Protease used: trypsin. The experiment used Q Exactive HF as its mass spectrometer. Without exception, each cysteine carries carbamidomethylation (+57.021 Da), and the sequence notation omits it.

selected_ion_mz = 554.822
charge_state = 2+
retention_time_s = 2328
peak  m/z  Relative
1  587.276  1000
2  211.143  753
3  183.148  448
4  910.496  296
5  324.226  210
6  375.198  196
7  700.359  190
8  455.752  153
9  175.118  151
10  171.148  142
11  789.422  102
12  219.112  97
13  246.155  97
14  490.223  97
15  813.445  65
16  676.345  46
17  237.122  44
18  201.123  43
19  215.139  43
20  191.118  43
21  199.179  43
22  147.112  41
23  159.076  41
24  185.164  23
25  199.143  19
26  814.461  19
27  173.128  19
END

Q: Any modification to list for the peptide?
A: The answer is no.

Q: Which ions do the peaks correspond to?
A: y1 +R = 175.118; y2 +A = 246.155; y3 +E = 375.198; y4 +D = 490.223; y5 +P = 587.276; y6 +I = 700.359; y7 +I = 813.445; y8 +P = 910.496; y8^2 = 455.752; b2 +VV = 199.143; a2 = 171.148; internal-PI-CO = 183.148; internal-PI = 211.143; internal-PII = 324.226

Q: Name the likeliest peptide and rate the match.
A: VVPIIPDEAR - 99%

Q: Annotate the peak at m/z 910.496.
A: m/z: 910.496 | Ion: y8 | Description: the last 8 residues (PIIPDEAR), charge 1+

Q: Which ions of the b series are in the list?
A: b2.